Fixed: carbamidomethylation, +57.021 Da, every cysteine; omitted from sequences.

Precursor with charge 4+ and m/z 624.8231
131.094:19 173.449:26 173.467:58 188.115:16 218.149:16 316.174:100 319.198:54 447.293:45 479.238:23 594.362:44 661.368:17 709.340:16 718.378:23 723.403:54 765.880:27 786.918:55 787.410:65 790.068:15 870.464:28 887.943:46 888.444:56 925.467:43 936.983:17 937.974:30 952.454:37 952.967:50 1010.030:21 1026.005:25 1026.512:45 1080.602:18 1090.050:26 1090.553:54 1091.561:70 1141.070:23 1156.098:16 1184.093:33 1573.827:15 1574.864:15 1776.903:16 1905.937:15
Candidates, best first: {"ISTKFEFIPSPGNHFIWYQGK": "99%"}
Elemental formula: C121H170N28O30; Explained intensity: 72%; Bond coverage: 14 of 20; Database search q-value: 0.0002; Species: Mus musculus; Observed mass: 2495.263 Da; Residues the ladder does not order: I1-S2, I8-P9, S10-G12, F15-W17
Annotation:
z1 131.094
z2 188.115
c2 218.149
z3 316.174
c3 319.198
c4 447.293
z4 479.238
c5 594.362
c12^2 661.368
z12^2 709.340
c13^2 718.378
c6 723.403
c14^2 786.918
c7 870.464
z15^2 887.943
z15^2+i 888.444
z7 925.467
z16^2 952.454
c17^2 1010.030
z17^2 1026.005
z17^2+i 1026.512
c9 1080.602
z18^2 1090.050
z18^2+i 1090.553
c18^2 1091.561
c20^2 1184.093

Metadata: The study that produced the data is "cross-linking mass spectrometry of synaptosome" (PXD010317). Species: Mus musculus. Sample conditions: run type: fraction series; strain: C57BL/6; material: hippocampus; extract: synaptosome fraction; treatment: DSSO cross-linking; fraction: SCX fraction 19. enzyme=trypsin. Fragment spectra were generated by ETD and measured on LTQ Orbitrap Elite.